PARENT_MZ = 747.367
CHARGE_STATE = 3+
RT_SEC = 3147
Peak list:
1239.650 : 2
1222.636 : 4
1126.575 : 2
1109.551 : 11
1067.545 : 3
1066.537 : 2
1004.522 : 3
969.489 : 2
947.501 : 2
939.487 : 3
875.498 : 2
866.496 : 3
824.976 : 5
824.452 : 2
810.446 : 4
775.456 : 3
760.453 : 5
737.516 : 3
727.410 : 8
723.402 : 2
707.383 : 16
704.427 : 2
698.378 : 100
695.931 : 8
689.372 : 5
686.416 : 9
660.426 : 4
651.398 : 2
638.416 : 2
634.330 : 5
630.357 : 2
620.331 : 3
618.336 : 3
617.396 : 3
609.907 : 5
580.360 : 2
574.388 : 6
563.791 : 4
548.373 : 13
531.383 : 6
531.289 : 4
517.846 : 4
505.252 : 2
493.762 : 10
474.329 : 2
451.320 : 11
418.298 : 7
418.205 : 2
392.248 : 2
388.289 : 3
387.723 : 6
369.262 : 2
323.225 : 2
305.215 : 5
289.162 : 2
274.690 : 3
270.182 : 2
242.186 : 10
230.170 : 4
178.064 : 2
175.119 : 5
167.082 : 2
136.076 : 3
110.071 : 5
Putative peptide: (tmtpro)-IIEDGDGAGAET(ph)PVIENR 99%
Elemental formula: C85[13C]7H152N23[15N]2O37P | Cleavages seen: 12 of 17 | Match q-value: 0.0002 | Source protein: Isoform 5 of Pericentriolar material 1 protein (PCM1, Q15154-5) | Position in protein: 1546-1563
Assigned peaks:
175.12  y1
289.16  y2
305.22  cleaved tag
418.21  y3
418.30  b1
531.29  y4
531.38  b2
630.36  y5
660.43  b3
727.41  y6
775.46  b4
810.45  y7-H3PO4
939.49  y8-H3PO4
947.50  b6
1004.52  b7
1067.55  y10-H3PO4

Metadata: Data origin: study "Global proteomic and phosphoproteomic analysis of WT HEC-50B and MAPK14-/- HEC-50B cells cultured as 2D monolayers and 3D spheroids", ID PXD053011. The sample was sourced from Homo sapiens. enzyme=trypsin. Instrument: Orbitrap Exploris 480; fragmentation: HCD.